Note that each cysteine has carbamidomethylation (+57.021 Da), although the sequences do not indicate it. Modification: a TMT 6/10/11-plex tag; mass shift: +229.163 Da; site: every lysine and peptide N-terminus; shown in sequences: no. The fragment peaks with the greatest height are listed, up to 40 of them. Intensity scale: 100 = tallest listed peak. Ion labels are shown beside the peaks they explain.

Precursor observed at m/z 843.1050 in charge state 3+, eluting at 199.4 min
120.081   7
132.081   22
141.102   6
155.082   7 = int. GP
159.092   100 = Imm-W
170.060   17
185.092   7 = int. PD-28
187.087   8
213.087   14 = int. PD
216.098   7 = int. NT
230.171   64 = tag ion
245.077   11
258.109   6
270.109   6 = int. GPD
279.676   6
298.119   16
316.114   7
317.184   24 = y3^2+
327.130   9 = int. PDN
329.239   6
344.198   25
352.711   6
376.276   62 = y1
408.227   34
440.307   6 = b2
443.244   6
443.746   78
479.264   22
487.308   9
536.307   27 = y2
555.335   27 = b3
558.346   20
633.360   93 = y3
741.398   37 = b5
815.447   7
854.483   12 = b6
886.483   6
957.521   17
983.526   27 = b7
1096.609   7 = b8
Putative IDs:
#1 PLDADIELWQGPDNTPCK: 0.99
Calculated mass: 2526.2830 Da
Mass error: +4.0 ppm
Matched intensity: 61%
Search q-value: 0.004
Observed mass: 2526.293 Da
Residues whose order the peaks leave open: P1-L2, A4-D5, W9-T15

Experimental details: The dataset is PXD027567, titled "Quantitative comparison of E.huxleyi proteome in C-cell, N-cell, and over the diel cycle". The biological source of the sample is Emiliania huxleyi. Digest: trypsin. Acquisition details: instrument Q Exactive HF, fragmentation HCD.